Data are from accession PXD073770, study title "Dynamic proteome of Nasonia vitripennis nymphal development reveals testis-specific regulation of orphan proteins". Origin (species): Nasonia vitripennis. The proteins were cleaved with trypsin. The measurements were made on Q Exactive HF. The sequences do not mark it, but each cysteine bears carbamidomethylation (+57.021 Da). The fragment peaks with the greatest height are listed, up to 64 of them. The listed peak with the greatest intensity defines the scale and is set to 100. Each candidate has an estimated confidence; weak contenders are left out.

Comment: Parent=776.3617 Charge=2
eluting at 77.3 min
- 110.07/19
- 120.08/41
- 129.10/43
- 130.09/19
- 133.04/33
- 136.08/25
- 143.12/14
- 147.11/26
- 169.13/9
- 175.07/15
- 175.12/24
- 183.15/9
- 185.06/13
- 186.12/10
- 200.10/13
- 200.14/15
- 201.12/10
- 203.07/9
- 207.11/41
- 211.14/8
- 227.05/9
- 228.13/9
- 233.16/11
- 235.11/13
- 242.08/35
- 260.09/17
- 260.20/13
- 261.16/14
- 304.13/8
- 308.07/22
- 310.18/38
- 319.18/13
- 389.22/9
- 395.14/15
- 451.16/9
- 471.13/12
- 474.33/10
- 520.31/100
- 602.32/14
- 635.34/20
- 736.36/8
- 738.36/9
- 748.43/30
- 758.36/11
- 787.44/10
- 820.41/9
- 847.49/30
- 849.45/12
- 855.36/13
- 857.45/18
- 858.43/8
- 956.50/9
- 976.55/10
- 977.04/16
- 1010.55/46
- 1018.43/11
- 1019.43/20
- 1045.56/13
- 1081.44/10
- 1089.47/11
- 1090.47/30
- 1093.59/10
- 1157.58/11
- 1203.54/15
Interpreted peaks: 147.11 [y1 +K]; 310.18 [y2 +Y]; 520.31 [y4 +PI]; 635.34 [y5 +D]; 748.43 [y6 +L]; 847.49 [y7 +V]; 1010.55 [y8 +Y]; 1157.58 [y9 +M[Oxidation]]; 235.11 [b2 +SF]; 395.14 [b3 +C]; 129.10 [y1-H2O]; 130.09 [y1-NH3]; 1093.59 [y9-CH4SO]; 207.11 [a2]; 471.13 [int(CM[Oxidation]Y)]; 120.08 [immonium F]; 133.04 [immonium C(cam)]; 136.08 [immonium Y]
Suggested sequence: SFCM[Oxidation]YVLDPIYK (0.99)
Elemental formula: C72H106N14O20S2; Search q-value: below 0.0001; Protein match: Tr-type G domain-containing protein (A0A7M7G7I0); Position in protein: 274-285; Measured neutral mass: 1550.709 Da